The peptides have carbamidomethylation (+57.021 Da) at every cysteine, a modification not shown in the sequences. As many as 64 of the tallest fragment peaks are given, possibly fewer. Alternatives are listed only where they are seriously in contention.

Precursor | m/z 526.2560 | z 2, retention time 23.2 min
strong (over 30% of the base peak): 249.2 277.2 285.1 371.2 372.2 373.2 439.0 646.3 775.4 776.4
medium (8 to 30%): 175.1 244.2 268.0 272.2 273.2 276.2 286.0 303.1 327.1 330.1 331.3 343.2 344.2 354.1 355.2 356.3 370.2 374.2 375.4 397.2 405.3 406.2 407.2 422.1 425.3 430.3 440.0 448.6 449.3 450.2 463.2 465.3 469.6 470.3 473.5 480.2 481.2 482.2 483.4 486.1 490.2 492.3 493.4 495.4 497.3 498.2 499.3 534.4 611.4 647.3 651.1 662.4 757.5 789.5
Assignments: 175.1 is y1, 272.2 is y2, 430.3 is y4, 646.3 is y6, 775.4 is y7, 277.2 is b2, 406.2 is b3, 499.3 is y5-H2O, 249.2 is a2, 407.2 is b3 M+1, 647.3 is y6 M+1, 776.4 is y7 M+1
Best candidate: LYEESGTPR, 0.99
Mods: none
Theoretical neutral mass: 1050.4982 Da
Backbone bonds with an ion: 5 of 8
Protein: Transaldolase (TCDM_08056, V5BHK0)
Taxon: Trypanosoma cruzi
Neutral mass: 1050.497 Da
Residues whose order the peaks leave open: L1-Y2, E4-S5, G6-T7

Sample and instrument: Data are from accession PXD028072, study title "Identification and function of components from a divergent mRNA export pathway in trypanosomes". Biological source: Trypanosoma cruzi Dm28c. Cleaved with trypsin. Spectra from LTQ Orbitrap XL ETD. The fragment scans are low resolution (about ±0.5 m/z).